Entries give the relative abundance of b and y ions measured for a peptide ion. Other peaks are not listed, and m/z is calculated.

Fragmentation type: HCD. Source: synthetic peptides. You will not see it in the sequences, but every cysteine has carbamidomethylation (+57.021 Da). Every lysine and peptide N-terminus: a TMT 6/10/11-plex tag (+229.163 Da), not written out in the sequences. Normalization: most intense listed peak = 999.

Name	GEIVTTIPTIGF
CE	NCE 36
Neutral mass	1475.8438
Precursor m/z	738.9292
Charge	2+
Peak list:
1) 166.086	149 [y1]
2) 223.108	103 [y2]
3) 336.192	92 [y3]
4) 416.234	138 [b2]
5) 529.318	425 [b3]
6) 534.292	230 [y5]
7) 628.387	448 [b4]
8) 729.434	368 [b5]
9) 830.482	999 [b6]
10) 943.566	494 [b7]
11) 1141.667	57 [b9]
END

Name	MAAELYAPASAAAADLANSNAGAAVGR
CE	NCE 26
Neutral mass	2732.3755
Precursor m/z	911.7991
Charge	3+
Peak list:
1) 175.119	70 [y1]
2) 232.140	340 [y2]
3) 331.209	80 [y3]
4) 402.246	110 [y4]
5) 530.305	140 [y6]
6) 601.342	60 [y7]
7) 632.328	70 [b4]
8) 715.385	150 [y8]
9) 745.412	170 [b5]
10) 802.417	170 [y9]
11) 908.475	390 [b6]
12) 916.460	390 [y10]
13) 979.512	999 [b7]
14) 987.497	360 [y11]
15) 1100.581	110 [y12]
16) 1215.608	130 [y13]
17) 1286.645	140 [y14]
END

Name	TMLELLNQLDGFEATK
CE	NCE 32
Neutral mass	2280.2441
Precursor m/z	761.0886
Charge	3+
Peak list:
1) 376.276	460 [y1]
2) 462.258	70 [b2]
3) 477.323	619 [y2]
4) 548.361	699 [y3]
5) 575.342	60 [b3]
6) 677.403	679 [y4]
7) 704.385	629 [b4]
8) 817.469	999 [b5]
9) 824.472	170 [y5]
10) 881.493	390 [y6]
11) 930.553	759 [b6]
12) 996.520	559 [y7]
13) 1044.596	240 [b7]
14) 1109.604	150 [y8]
15) 1172.655	150 [b8]
END

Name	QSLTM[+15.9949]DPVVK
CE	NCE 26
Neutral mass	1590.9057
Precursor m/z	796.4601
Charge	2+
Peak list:
1) 358.229	120 [b1]
2) 376.276	220 [y1]
3) 445.261	50 [b2]
4) 475.344	80 [y2]
5) 558.345	110 [b3]
6) 659.393	50 [b4]
7) 671.465	999 [y4]
8) 786.492	40 [y5]
9) 806.428	20 [b5]
10) 921.455	759 [b6]
11) 933.528	30 [y6]
12) 1034.575	50 [y7]
13) 1117.576	60 [b8]
14) 1147.659	20 [y8]
15) 1216.645	110 [b9]
16) 1234.691	110 [y9]
END

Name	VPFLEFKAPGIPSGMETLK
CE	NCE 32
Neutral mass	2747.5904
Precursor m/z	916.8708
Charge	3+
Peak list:
1) 329.239	999 [b1]
2) 376.276	172 [y1]
3) 489.360	69 [y2]
4) 546.302	138 [y8^2+]
5) 590.407	103 [y3]
6) 660.410	207 [b7^2+]
7) 679.881	69 [y11^2+]
8) 686.444	34 [b4]
9) 695.929	413 [b8^2+]
10) 719.450	34 [y4]
11) 772.966	241 [b10^2+]
12) 829.508	586 [b11^2+]
13) 894.029	34 [y13^2+]
14) 907.512	69 [y6]
15) 967.563	103 [y14^2+]
16) 994.544	34 [y7]
17) 1032.084	34 [y15^2+]
18) 1080.102	34 [b16^2+]
19) 1091.597	517 [y8]
20) 1210.687	586 [y18^2+]
21) 1358.755	172 [y11]
22) 1429.792	34 [y12]
END